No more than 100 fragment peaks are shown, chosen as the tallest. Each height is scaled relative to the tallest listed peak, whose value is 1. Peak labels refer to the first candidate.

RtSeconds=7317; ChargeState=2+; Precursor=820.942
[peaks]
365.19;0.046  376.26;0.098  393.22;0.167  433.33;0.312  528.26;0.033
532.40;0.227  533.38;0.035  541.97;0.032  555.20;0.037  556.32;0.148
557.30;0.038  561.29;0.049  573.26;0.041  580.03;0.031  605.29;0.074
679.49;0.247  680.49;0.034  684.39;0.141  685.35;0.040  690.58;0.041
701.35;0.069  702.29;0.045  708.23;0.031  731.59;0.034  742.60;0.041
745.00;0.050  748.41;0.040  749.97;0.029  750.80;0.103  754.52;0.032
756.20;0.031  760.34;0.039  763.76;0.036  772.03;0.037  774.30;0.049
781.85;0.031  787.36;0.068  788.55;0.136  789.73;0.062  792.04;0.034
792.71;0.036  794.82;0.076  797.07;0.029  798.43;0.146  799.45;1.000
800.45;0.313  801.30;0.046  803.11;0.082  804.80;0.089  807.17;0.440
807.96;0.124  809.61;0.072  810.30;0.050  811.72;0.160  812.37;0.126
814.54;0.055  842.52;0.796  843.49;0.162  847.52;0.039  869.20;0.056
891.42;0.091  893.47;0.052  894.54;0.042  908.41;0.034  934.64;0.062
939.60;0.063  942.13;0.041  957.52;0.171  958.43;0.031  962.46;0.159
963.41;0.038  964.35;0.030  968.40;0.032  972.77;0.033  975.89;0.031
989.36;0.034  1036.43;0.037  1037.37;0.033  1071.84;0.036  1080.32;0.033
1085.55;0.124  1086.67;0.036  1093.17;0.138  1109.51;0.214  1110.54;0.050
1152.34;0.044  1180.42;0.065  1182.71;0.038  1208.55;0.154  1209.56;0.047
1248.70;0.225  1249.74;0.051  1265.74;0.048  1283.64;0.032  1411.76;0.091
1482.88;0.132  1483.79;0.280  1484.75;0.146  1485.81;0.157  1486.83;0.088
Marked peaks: 376.26 = y1; 433.33 = y2; 532.40 = y3; 679.49 = y4; 842.52 = y5; 957.52 = y6; 1085.55 = y7; 1248.70 = y8; 393.22 = b1; 556.32 = b2; 684.39 = b3; 799.45 = b4; 962.46 = b5; 1109.51 = b6; 1208.55 = b7; 1265.74 = b8; 939.60 = y6-H2O; 365.19 = a1; 528.26 = a2; 533.38 = y3 M+1; 557.30 = b2 M+1; 680.49 = y4 M+1; 685.35 = b3 M+1; 800.45 = b4 M+1; 843.49 = y5 M+1; 958.43 = y6 M+1; 963.41 = b5 M+1; 1086.67 = y7 M+1; 1110.54 = b6 M+1; 1209.56 = b7 M+1; 1249.74 = y8 M+1
Rank 1: [+229.1629]-YYQDYFVGK[+229.1629]
Match probability: 99%
Elemental formula: C74[13C]8H115N13[15N]2O20
Intensity explained: 52%
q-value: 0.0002
Protein match: Signal-induced proliferation-associated 1-like protein 3 (SIPA1L3, O60292)
Residues: 503-511
Observed mass: 1639.869 Da
Order not fixed by the main ion series: none

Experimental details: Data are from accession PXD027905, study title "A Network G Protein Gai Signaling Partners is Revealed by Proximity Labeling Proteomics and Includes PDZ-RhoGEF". Taxonomy: Homo sapiens. Protein cleavage by trypsin. MS instrument: Orbitrap Fusion | fragmentation: CID. MS2 resolution: low (0.5 m/z tolerance).